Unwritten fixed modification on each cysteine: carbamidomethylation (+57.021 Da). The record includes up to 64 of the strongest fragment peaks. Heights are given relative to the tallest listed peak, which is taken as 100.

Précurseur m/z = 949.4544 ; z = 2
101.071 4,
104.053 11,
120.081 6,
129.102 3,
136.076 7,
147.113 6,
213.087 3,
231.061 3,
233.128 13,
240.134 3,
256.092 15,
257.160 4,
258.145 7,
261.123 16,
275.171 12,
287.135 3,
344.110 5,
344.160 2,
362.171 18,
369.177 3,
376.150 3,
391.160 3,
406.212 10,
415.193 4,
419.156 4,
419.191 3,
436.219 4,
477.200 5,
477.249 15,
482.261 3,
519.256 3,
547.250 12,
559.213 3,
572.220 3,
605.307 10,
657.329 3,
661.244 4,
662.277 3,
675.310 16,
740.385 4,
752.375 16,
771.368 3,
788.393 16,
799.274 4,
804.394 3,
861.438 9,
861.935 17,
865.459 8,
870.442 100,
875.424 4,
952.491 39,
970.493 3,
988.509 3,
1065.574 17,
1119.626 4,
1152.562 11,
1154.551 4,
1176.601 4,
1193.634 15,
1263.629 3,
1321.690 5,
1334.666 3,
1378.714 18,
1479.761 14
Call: (carb)-DPYTGQQISLFQAMQK
Confidence in the match: probable
PTMs: carbamylation on the N-terminus
Elemental formula: C83H128N22O27S
Error: -5.1 ppm
Intensity explained: 81%
Bonds covered: 15 of 15
Residues the ladder does not order: none
Fragment ions:
101.071	imm. Q
104.053	imm. M
120.081	imm. F
129.102	y1-H2O
136.076	imm. Y
147.113	y1
233.128	int. PY-CO
256.092	b2
257.160	y2-H2O
258.145	y2-NH3
261.123	int. PY
275.171	y2
287.135	int. TGQ
344.160	int. PYT-H2O
362.171	int. PYT
391.160	a3
406.212	y3
415.193	int. TGQQ
419.156	b3
419.191	int. PYTG
477.249	y4
547.250	int. PYTGQ
559.213	b5-H2O
605.307	y5
675.310	int. PYTGQQ
740.385	y13(2+)
752.375	y6
861.438	y15-H2O(2+)
861.935	y15-NH3(2+)
865.459	y7
870.442	y15(2+)
952.491	y8
1065.574	y9
1176.601	y10-NH3
1193.634	y10
1321.690	y11
1378.714	y12
1479.761	y13

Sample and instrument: Species: Homo sapiens. The sample: material: cells; strain: 143B.TK- and its rho0 derivative (mixed); method: SILAC labelling, Q Exactive; silac mix: rho0 cells versus parental 143B.TK- cells. Enzyme used for proteolysis: trypsin. Fragmentation used: HCD.